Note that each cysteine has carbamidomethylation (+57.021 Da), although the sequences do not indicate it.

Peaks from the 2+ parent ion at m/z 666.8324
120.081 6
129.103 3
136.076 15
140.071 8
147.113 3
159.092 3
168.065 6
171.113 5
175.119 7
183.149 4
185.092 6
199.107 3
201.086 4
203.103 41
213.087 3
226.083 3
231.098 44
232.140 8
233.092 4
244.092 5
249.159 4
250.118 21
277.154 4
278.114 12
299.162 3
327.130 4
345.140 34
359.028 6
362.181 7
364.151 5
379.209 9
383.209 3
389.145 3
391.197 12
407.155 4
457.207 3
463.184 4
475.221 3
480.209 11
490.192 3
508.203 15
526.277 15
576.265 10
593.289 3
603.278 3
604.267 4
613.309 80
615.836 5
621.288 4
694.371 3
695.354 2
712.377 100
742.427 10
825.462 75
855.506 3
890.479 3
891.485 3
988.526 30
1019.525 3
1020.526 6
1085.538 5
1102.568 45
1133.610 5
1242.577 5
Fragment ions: Imm-F (120.081), Imm-Y (136.076), y1 (175.119), a2 (203.103), b2-H2O (213.087), EN-H2O internal (226.083), b2 (231.098), y2 (232.140), EN internal (244.092), YL-CO internal (249.159), NY-CO internal (250.118), YL internal (277.154), NY internal (278.114), b3-H2O (327.130), b3 (345.140), y3-NH3 (362.181), y3 (379.209), ENY-H2O internal (389.145), NYL internal (391.197), ENY internal (407.155), a4 (480.209), b4-H2O (490.192), b4 (508.203), y4 (526.277), a5 (593.289), b5-H2O (603.278), b5-NH3 (604.267), y5 (613.309), b5 (621.288), y6-H2O (694.371), y6-NH3 (695.354), y6 (712.377), y7 (825.462), y8 (988.526), y9-NH3 (1085.538), y9 (1102.568)
Putative peptide: TENYLVSFFGR (prob. 0.99)
Theoretical neutral mass: 1331.6510 Da
Explained intensity: 83%
Backbone bonds with an ion: 9 of 10
Taxon: Segatella baroniae
Stretches of unproven order: T1-E2

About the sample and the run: This one is from Segatella baroniae B14. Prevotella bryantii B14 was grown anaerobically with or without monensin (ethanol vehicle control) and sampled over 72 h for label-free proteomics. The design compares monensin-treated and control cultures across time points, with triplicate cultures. Sample details: strain: B14; material: cells; medium: M2-B. The proteins had been digested by trypsin. Acquisition details: instrument Q Exactive HF, fragmentation HCD.